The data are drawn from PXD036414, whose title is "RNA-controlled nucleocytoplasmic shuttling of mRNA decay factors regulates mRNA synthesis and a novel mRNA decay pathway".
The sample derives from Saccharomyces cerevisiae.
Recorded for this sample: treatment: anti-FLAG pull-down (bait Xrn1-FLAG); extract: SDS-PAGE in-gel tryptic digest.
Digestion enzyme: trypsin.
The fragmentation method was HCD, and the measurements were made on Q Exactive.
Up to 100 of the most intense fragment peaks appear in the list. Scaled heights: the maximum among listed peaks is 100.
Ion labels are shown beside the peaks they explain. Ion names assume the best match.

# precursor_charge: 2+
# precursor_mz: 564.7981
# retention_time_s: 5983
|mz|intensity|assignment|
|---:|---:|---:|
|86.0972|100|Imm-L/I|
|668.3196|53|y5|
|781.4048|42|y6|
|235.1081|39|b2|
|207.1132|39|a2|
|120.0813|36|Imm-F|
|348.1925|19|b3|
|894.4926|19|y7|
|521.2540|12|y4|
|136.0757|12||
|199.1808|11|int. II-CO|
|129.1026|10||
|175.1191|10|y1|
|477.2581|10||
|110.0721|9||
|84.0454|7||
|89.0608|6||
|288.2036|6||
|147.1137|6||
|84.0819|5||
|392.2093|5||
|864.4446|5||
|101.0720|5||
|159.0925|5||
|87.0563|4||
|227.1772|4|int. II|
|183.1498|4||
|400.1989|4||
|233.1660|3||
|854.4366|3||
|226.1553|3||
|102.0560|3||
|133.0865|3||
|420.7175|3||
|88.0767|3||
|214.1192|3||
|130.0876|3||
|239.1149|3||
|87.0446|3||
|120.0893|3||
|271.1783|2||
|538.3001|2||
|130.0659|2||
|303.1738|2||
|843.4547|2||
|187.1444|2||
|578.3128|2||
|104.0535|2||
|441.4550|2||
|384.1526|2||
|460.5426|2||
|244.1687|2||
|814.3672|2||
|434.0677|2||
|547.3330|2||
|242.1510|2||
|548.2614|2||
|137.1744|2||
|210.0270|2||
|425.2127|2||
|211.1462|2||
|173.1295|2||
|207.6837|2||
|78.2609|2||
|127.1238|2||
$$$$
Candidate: SFIIFSC(cam)VR, 0.98
Modifications: carbamidomethylation on C7 | Formula: C52H81N13O13S | Calculated mass: 1127.5798 Da | Intensity explained: 67% | Cleavages seen: 5 of 8 | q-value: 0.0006